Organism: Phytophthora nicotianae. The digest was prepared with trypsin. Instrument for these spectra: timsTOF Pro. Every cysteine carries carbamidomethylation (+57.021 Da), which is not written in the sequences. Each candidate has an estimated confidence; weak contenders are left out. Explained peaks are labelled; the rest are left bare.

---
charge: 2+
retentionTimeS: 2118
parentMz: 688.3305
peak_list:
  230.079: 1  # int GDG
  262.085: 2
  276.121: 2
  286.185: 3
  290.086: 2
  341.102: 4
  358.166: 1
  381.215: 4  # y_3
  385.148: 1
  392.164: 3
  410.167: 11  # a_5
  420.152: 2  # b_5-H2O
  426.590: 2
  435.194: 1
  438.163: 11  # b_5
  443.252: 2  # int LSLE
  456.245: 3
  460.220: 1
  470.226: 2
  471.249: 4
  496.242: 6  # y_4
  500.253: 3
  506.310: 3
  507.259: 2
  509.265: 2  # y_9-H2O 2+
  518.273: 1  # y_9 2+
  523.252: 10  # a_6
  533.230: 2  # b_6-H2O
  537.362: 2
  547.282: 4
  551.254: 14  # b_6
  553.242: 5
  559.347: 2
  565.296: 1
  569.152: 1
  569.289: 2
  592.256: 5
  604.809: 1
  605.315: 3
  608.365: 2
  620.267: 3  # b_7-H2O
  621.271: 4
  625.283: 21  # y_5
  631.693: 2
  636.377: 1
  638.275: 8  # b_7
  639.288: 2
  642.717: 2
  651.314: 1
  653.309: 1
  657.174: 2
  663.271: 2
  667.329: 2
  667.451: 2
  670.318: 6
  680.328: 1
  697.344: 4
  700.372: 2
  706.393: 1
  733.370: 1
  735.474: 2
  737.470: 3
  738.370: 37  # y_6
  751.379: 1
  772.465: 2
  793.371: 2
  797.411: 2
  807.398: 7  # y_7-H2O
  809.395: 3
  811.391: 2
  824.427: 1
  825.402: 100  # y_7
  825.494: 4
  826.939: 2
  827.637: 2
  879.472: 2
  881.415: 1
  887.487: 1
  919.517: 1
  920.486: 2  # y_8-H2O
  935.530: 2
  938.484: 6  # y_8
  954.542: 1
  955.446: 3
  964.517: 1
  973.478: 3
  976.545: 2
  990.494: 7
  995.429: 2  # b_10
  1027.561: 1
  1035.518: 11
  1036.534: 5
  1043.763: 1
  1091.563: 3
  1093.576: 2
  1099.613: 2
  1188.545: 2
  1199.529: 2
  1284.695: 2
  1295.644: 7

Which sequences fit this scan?
[-17.0265]-QGDGPLSLEDFSK
How sure: 99%
Alternative assignments: none close

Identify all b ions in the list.
b5, b6, b7 and b10.

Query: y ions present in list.
y3, y4, y5, y6, y7, y8 and y9.

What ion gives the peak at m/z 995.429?
The signal at m/z 995.429 corresponds to b_10, namely the first 10 residues (QGDGPLSLED), charge 1+.